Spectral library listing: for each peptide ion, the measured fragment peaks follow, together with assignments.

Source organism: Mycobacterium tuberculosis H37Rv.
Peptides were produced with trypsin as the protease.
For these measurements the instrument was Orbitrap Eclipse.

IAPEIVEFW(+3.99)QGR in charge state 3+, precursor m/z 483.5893
119.049	84
120.073	123
120.081	999 = F immonium
123.081	136
129.102	155
136.076	223
143.118	112
146.059	102
151.075	100
156.077	104
157.134	265 = a2
169.133	236
174.055	197
175.119	369 = y1
181.659	450
185.128	134 = b2
199.107	221
207.138	341
219.150	205
227.103	738
229.120	119
232.141	283 = y2
233.470	107
237.124	169
247.143	125
254.165	207
262.065	199
272.172	552
277.074	227
300.161	136
306.063	147
314.100	162
340.187	471 = internal-PEI
356.113	138
360.200	424 = y3
438.270	141
439.254	214 = internal-PEIV
442.265	211
550.276	514 = y4
612.193	137
697.346	532 = y5
826.384	319 = y6
853.409	250
871.708	122
925.454	253 = y7
1038.525	138 = y8
1039.550	197
1167.591	184 = y9
1288.354	150
Reliability: good, 90%

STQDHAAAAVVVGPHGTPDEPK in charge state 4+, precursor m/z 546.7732
110.071	112 = H immonium
116.071	255
127.087	71
129.102	203 = y1-18
130.086	95 = y1-17
143.082	286 = internal-AA
143.118	135
147.113	125 = y1
155.117	60
157.133	86
161.091	206 = a2
166.086	111
171.149	132 = internal-VV-28
175.119	135
181.663	145
189.087	143 = b2
199.144	81 = internal-VV
203.121	86
226.155	158 = y2-18
230.113	61 = internal-TQ
235.119	73 = internal-PH
244.166	999 = y2
247.110	140
253.094	99 = internal-DH
272.172	455
274.134	68
276.115	99 = b5-18^2
292.141	58 = internal-GPH
311.633	105 = b6-18^2
324.132	84 = internal-DHA
342.163	101
346.179	78
355.198	310 = y3-18
360.669	60
363.214	73
364.124	64
373.205	61 = y3
377.216	133
440.713	244 = y8^2
450.208	87
480.232	64 = y9-18^2
489.240	175 = y9^2
500.231	65
501.147	77
505.217	74
505.771	66
506.199	77
517.750	458 = y10^2
529.258	75
537.780	82
538.275	90
549.280	95
567.285	595 = y11^2
569.231	75 = b5
584.970	81 = y18^3
585.296	328 = y5
609.266	67
616.820	530 = y12^2
633.288	108
634.263	73
640.267	175 = b6
648.352	75
659.992	113
660.331	246
662.298	97
666.345	277 = y13^2
666.856	145
695.306	65
700.017	76
700.361	109
701.877	137 = y14^2
711.309	225 = b7
725.358	85
734.319	83
737.366	196
743.359	320 = y7
747.346	138
755.391	98
764.363	104
767.357	86
772.908	109 = y16^2
782.345	363 = b8
783.363	95
791.336	137
835.367	80 = b9-18
846.420	158
853.382	409 = b9
860.420	72
862.407	83 = y8-18
865.410	75
877.421	68
880.418	163 = y8
890.402	186
892.408	111
952.452	169 = b10
977.474	177 = y9
989.470	109
1034.493	338 = y10
1088.543	90
1133.553	175 = y11
Reliability: firm, 99%

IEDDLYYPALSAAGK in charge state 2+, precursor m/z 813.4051
119.049	478
120.080	118
128.191	59
129.102	108 = y1-18
130.085	98 = y1-17
136.076	104 = Y immonium
157.134	85
173.594	73
175.119	177
177.525	70
181.657	253
181.673	135
201.123	158
206.851	95
213.160	92
214.119	123
215.139	319 = a2
224.571	90
226.118	143
243.134	263 = b2
275.171	128 = y3
311.170	106
342.094	121 = internal-EDD-18
344.147	171 = internal-DDL
346.207	116 = y4
356.195	104
357.195	170
360.102	213 = internal-EDD
390.592	88
409.775	100
433.241	226 = y5
473.190	308 = b4
499.298	130
546.320	121 = y6
550.314	104
551.306	122
558.283	229
599.337	194
599.832	236
652.277	116
668.986	114
706.881	174
714.417	999 = y8
871.458	181
877.477	675 = y9
900.523	137
1040.544	494 = y10
1057.532	125
1088.599	151
1089.581	177
1133.657	197
1153.627	121 = y11
1187.655	156
1197.645	164
1198.651	317
1311.675	119
1383.653	171
Reliability: firm, 99%

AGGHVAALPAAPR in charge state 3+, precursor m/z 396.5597
110.071	305 = H immonium
112.087	84 = R-17 immonium
116.069	76
120.073	87
120.081	799
124.039	318
129.102	538
130.065	132
130.086	256
136.075	282
141.102	188
142.121	85
147.113	356
151.679	97
157.133	547
158.092	156 = a3
159.112	113
166.086	138
169.097	148
171.077	135
173.129	117
175.119	999 = y1
181.651	98
181.666	177
185.129	244
185.165	811
187.144	88
189.085	88
197.128	135
201.124	233
213.159	142
215.139	167
218.085	99
219.919	88
219.985	80
235.119	157
248.161	289
249.124	189
255.145	300 = y2-17
256.152	397 = y5^2
272.172	138 = y2
281.158	144
295.154	112 = a4
306.161	190
308.160	111
316.152	109
323.148	242 = b4
327.698	97
332.171	142
343.206	165 = y3
345.227	99
356.209	187
361.251	125
362.247	205
368.222	272
375.235	200
379.178	131
394.222	149 = a5
414.246	646 = y4
416.263	117
419.242	157
422.217	289 = b5
433.218	152
466.241	243
476.266	315
477.270	736
488.323	156
493.256	279 = b6
511.300	791 = y5
517.310	339
528.291	120
536.297	239 = a7
537.280	270
564.291	324 = b7
565.285	149
578.321	328
579.328	502
580.327	603
589.368	482
590.300	114
608.318	773
646.354	111
660.374	114
677.388	140
678.393	178 = y7-17
679.393	230
Reliability: firm, 99%